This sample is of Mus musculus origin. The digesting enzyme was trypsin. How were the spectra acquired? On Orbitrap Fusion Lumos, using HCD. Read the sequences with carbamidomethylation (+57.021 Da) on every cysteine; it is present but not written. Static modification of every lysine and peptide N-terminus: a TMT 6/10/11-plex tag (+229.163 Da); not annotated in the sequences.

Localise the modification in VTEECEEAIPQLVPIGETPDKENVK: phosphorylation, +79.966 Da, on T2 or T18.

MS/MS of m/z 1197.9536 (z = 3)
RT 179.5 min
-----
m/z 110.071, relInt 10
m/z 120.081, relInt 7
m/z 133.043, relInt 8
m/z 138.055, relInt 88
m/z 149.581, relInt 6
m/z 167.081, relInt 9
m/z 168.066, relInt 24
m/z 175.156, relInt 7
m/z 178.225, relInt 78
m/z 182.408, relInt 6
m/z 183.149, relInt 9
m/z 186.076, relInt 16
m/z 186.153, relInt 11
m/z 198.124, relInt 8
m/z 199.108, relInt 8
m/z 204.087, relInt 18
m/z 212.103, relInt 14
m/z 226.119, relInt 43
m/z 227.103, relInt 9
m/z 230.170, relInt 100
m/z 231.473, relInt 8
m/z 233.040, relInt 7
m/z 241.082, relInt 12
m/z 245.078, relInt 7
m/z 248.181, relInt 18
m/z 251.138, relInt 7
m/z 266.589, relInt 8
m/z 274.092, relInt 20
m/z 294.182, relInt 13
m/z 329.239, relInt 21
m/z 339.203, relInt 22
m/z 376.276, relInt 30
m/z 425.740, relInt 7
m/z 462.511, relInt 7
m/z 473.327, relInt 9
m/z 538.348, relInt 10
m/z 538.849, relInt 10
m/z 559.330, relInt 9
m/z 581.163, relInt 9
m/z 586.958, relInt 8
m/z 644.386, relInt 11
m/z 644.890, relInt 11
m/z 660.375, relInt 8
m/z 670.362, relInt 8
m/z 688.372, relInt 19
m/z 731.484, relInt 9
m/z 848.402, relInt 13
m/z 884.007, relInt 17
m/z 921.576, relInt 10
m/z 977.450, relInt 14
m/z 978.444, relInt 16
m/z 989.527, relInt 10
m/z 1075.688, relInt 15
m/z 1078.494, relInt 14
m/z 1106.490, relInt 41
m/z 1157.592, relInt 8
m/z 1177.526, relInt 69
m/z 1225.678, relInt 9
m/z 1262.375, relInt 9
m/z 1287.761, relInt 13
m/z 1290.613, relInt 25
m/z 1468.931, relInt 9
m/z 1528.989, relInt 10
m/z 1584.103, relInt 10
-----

Placement on T18 fits b7+ at 1106.490, b8+ at 1177.526 and b9+ at 1290.613; placement on T2 does not. With the modification at T18, the peptide reads VTEECEEAIPQLVPIGET[+79.9663]PDKENVK.

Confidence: secure
Fragment assignments: cleaved tag 230.170, b8+ 1177.526, b7+ 1106.490, y1+ 376.276, b9+ 1290.613, IPQ internal 339.203, b1+ 329.239, b4+ 688.372, y12-H3PO4++ 884.007, y5+ 1075.688, a7+ 1078.494, b6+ 977.450, y7+ 1287.761, b5+ 848.402, y7++ isotope 644.890, y7++ 644.386, y5++ isotope 538.849, y5++ 538.348, b3+ 559.330, b4-H2O+ 670.362, C(cam) immonium 133.043, a4+ 660.375